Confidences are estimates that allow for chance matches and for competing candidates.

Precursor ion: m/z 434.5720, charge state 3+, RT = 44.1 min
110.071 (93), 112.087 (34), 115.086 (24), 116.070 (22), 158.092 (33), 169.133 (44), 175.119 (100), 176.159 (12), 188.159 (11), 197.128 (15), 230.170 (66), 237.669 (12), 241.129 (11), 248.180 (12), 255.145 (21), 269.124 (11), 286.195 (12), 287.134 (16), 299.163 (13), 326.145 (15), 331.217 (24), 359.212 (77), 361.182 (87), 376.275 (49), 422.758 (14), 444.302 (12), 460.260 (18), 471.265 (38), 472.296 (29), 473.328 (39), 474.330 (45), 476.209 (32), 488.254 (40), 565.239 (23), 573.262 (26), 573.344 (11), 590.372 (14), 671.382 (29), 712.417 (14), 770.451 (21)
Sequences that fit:
  [+229.1629]-EITRPN[+0.9840]GER, probability 99%
Formula: C51[13C]4H93N16[15N]O19 | Calculated monoisotopic mass: 1300.6938 Da | Precursor error: +0.3 ppm | Share of listed intensity explained: 49% | Cleavages seen: 7 of 8 | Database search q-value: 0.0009 | Protein: Zinc finger MYM-type protein 3 (ZMYM3, Q14202) | Position in protein: 1121-1129 | Species: Homo sapiens | Measured neutral mass: 1300.694 Da | Stretches of unproven order: G7-E8
Peak identities:
m/z 112.09: R-NH3 immonium
m/z 158.09: y1-NH3+
m/z 175.12: y1+
m/z 230.17: whole tag
m/z 287.13: y5++
m/z 331.22: a1+
m/z 359.21: b1+
m/z 361.18: y3+
m/z 444.30: a2+
m/z 471.27: b6++
m/z 472.30: b2+
m/z 476.21: y4+
m/z 573.26: y5+
m/z 573.34: b3+
m/z 712.42: b4-NH3+

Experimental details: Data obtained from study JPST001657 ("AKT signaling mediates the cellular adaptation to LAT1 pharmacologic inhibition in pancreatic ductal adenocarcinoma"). The sample derives from Homo sapiens. Enzyme used for proteolysis: trypsin. Source instrument: Q Exactive.